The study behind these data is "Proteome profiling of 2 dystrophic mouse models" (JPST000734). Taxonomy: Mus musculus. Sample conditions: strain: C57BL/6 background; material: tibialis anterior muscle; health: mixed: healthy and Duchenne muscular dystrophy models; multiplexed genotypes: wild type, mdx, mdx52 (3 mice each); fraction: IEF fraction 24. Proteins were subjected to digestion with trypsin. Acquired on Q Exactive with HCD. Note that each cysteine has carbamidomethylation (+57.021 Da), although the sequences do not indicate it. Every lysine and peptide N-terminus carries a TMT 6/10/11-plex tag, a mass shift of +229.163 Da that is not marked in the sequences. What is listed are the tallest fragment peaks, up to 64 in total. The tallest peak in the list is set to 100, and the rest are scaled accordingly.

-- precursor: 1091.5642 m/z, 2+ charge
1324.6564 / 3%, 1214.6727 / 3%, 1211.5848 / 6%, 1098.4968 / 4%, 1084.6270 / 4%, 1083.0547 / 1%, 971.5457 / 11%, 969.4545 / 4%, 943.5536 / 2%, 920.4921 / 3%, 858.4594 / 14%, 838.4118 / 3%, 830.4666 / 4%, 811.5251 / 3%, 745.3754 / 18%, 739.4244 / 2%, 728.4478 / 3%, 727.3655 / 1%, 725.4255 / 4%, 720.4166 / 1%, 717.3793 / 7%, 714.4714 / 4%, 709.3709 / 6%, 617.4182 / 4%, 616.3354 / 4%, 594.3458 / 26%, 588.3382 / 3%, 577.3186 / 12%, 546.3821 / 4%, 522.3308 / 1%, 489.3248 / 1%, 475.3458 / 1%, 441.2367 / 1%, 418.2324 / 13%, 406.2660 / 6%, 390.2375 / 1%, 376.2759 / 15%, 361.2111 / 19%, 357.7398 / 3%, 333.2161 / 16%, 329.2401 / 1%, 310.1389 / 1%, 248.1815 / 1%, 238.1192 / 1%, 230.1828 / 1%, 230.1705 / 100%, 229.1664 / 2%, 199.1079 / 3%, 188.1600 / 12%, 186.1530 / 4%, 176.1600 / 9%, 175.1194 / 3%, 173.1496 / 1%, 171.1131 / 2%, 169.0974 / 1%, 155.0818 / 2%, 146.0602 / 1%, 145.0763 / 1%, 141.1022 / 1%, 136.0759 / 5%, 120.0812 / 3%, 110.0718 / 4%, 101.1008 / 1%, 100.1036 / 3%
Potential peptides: {"MGPTELLIEMEDW[+31.9898]K": 0.90}
Chemical formula: C91[13C]8H158N18[15N]2O30S2
Calculated mass: 2181.1103 Da
Precursor error: +1.6 ppm
Intensity explained: 75%
Bond coverage: 12 of 13
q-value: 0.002
From protein: Fibrinogen beta chain (Fgb, Q8K0E8)
Protein positions: 325-338
Order not shown by the fragments: P3-T4
Peak assignments: {"155.0818": "int GP", "171.1131": "int PT-CO", "199.1079": "int PT", "230.1705": "tag ion", "333.2161": "a1", "361.2111": "b1", "376.2759": "y1", "390.2375": "a2", "418.2324": "b2", "441.2367": "int PTEL", "577.3186": "y2-NH3", "588.3382": "a4", "594.3458": "y2", "616.3354": "b4", "709.3709": "y3", "717.3793": "a5", "727.3655": "b5-H2O", "745.3754": "b5", "830.4666": "a6", "838.4118": "y4", "858.4594": "b6", "943.5536": "a7", "969.4545": "y5", "971.5457": "b7", "1083.0547": "precursor-NH3²⁺", "1084.6270": "b8", "1098.4968": "y6", "1211.5848": "y7", "1324.6564": "y8"}